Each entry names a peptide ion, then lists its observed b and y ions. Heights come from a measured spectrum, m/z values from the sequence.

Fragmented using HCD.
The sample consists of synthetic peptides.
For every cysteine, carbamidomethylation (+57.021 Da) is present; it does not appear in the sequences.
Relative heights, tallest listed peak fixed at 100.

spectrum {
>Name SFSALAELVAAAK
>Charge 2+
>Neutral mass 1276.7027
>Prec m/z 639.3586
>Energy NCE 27
m/z,Abundance,annotation
147.1128,4,y1
218.1499,7,y2
235.1077,42,b2
289.1870,11,y3
322.1397,17,b3
360.2242,17,y4
393.1768,13,b4
443.2738,4,y9^2
459.2926,13,y5
506.2609,9,b5
522.3084,2,y11^2
572.3766,15,y6
577.2980,4,b6
701.4192,40,y7
706.3406,2,b7
772.4564,100,y8
819.4247,2,b8
885.5404,50,y9
918.4931,2,b9
956.5775,24,y10
1043.6095,72,y11
}

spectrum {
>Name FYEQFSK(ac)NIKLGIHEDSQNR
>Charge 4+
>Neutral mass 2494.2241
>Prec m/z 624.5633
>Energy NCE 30
m/z,Abundance,annotation
175.1190,12,y1
311.1390,66,b2
440.1816,11,b3
443.1941,69,y7^2
504.2525,33,y4
528.2469,29,y9^2
565.3042,9,y14^3
584.7889,16,y10^2
594.3149,85,y15^3
643.3376,96,y16^3
648.8364,62,y11^2
686.0239,55,y17^3
705.3784,38,y12^2
729.0381,75,y18^3
748.3220,48,y6
762.3999,59,y13^2
783.3925,61,y19^3
847.4526,39,y14^2
885.3809,30,y7
890.9686,100,y15^2
964.5029,95,y16^2
1168.5706,14,y10
}

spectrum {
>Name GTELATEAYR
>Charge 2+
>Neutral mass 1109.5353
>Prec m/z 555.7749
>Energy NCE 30
m/z,Abundance,annotation
159.0764,17,b2
175.1190,8,y1
288.1190,26,b3
320.1585,2,y5^2
338.1823,9,y2
355.6770,2,y6^2
401.2031,7,b4
409.2194,15,y3
472.2402,2,b5
538.2620,27,y4
639.3097,72,y5
710.3468,100,y6
823.4308,45,y7
952.4734,19,y8
}

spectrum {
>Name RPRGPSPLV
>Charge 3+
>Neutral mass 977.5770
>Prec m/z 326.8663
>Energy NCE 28
m/z,Abundance,annotation
118.0863,19,y1
234.1455,4,b4^2
254.1611,1,b2
282.6719,3,b5^2
326.1879,100,b6^2
374.7143,12,b7^2
431.2563,19,b8^2
564.3365,1,b5
748.4213,2,b7
}

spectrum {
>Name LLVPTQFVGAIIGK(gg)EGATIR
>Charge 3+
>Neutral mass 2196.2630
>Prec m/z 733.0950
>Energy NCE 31
m/z,Abundance,annotation
175.1190,8,y1
227.1754,100,b2
326.2438,14,b3
389.2507,7,y3
444.7485,5,y7^2
473.2592,11,y8^2
517.3093,15,y5
529.8013,12,y9^2
586.3433,3,y10^2
646.3519,17,y6
650.3726,6,y12^2
699.9068,3,y13^2
773.4410,6,y14^2
837.4703,6,y15^2
887.9941,5,y16^2
888.4897,10,y7
936.5205,82,y17^2
945.5112,43,y8
986.0547,20,y18^2
1026.5983,5,b10
1058.5953,24,y9
1171.6793,7,y10
1299.7379,18,y12
1398.8064,5,y13
}

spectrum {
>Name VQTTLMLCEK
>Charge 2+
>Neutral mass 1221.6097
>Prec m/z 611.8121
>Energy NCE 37
m/z,Abundance,annotation
147.1128,22,y1
228.1343,70,b2
276.1554,17,y2
329.1819,7,b3
436.1860,100,y3
549.2701,77,y4
680.3106,69,y5
793.3947,36,y6
894.4423,28,y7
995.4900,62,y8
1123.5486,2,y9
}

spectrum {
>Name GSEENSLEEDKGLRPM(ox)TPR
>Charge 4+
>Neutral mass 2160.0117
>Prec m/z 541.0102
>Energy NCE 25
m/z,Abundance,annotation
145.0608,16,b2
274.1034,3,b3
357.8746,2,y9^3
396.2169,3,y10^3
403.1460,4,b4
439.2311,4,y11^3
472.2607,5,y8^2
482.2453,15,y12^3
517.1889,1,b5
519.9399,17,y13^3
536.3082,6,y9^2
548.9506,34,y14^3
586.9650,72,y15^3
593.8217,2,y10^2
629.9791,100,y16^3
658.3430,5,y11^2
672.9933,93,y17^3
722.8643,9,y12^2
779.4063,4,y13^2
822.9223,3,y14^2
879.9438,2,y15^2
}

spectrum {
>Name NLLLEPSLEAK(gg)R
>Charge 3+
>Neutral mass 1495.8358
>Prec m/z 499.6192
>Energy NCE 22
m/z,Abundance,annotation
175.1190,3,y1
228.1343,43,b2
244.6506,1,y3^2
309.1719,2,y4^2
341.2183,29,b3
365.7140,6,y5^2
417.2568,5,y2
454.3024,6,b4
457.7563,100,y7^2
488.2939,20,y3
522.2776,24,y8^2
578.8196,45,y9^2
583.3450,8,b5
617.3365,26,y4
635.3617,92,y10^2
691.9037,4,y11^2
730.4206,5,y5
767.4298,4,b7
817.4526,3,y6
880.5139,1,b8
914.5054,27,y7
1043.5480,4,y8
}

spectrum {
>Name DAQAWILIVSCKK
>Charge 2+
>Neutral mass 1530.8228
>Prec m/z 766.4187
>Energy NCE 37
m/z,Abundance,annotation
147.1128,45,y1
187.0713,53,b2
275.2078,33,y2
315.1299,100,b3
386.1670,93,b4
435.2384,38,y3
522.2704,83,y4
572.2463,27,b5
621.3389,68,y5
685.3304,24,b6
734.4229,52,y6
847.5070,96,y7
960.5911,79,y8
1146.6704,69,y9
1217.7075,36,y10
}

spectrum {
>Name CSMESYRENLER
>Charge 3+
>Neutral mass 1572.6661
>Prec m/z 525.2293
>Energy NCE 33
m/z,Abundance,annotation
175.1190,21,y1
248.0699,13,b2
304.1616,2,y2
379.1104,3,b3
408.7198,3,y6^2
417.2456,2,y3
490.2514,11,y7^2
531.2885,5,y4
533.7675,50,y8^2
598.2888,66,y9^2
660.3311,5,y5
663.8090,100,y10^2
707.3250,76,y11^2
}